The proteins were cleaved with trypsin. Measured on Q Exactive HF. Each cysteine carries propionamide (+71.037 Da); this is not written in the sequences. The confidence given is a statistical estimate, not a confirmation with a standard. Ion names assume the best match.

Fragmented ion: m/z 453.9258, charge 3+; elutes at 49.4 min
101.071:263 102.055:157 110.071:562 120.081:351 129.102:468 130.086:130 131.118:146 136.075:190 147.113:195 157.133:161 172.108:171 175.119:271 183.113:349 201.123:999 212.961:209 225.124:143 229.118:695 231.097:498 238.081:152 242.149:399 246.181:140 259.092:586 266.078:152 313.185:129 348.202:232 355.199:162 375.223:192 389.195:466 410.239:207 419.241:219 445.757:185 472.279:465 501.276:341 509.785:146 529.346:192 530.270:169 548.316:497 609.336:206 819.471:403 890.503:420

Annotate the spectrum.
{"246.181": "y2", "375.223": "y3", "472.279": "y4", "609.336": "y5", "819.471": "y7", "410.239": "y7++", "890.503": "y8", "445.757": "y8++", "509.785": "y9++", "229.118": "b2", "501.276": "y9-NH3++", "201.123": "a2", "242.149": "int(IQ)", "313.185": "int(IQA)", "348.202": "int(PLH)", "355.199": "int(PEK)", "419.241": "int(APLH)", "101.071": "imm(Q)", "102.055": "imm(E)", "110.071": "imm(H)"}

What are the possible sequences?
LDIQAPLHPEKV
Confidence: 99%

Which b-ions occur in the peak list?
b2.

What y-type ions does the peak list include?
y2, y3, y4, y5, y7, y8 and y9.